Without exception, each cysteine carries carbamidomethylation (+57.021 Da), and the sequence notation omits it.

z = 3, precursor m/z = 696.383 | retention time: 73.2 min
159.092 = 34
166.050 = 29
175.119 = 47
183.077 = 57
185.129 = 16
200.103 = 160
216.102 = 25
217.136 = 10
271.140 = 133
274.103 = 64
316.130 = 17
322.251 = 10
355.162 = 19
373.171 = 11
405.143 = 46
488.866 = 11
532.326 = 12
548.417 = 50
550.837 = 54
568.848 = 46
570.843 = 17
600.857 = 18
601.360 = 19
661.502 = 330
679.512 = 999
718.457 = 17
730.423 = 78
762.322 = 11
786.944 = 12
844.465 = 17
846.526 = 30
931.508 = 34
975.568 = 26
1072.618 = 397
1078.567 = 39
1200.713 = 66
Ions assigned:
- y1, 175.119
- y6, 718.457
- y7, 846.526
- y8, 975.568
- y9, 1072.618
- y10, 1200.713
- y10²⁺, 600.857
- y14²⁺, 786.944
- b2, 200.103
- b3, 271.140
- b2-NH3, 183.077
- int(SAD), 274.103
- int(PEQ), 355.162
- int(SADV), 373.171
- int(MSAD), 405.143
- y10²⁺ isotope, 601.360
Candidates:
#1 AQALMSADVKPEQFAILVR	99%
Matched intensity: 38% | Bonds covered: 9 of 18 | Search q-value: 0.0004 | Neutral mass: 2086.127 Da | Order not fixed by the main ion series: A1-Q2, L4-M5, S6-V9, F14-V18

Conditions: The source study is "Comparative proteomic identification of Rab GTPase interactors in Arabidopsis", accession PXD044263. The biological material was derived from Arabidopsis thaliana. Sample conditions: strain: Col-0; material: roots; treatment: naphthyl acetic acid; dose: 5 µM; time: 3 days after treatment (17 days growth); medium: 0.3x Murashige and Skoog, 1% sucrose, liquid; extract: anti-GFP co-immunoprecipitation of crosslinked microsomes. The proteins had been digested by trypsin. Measurements were performed with Q Exactive as the instrument.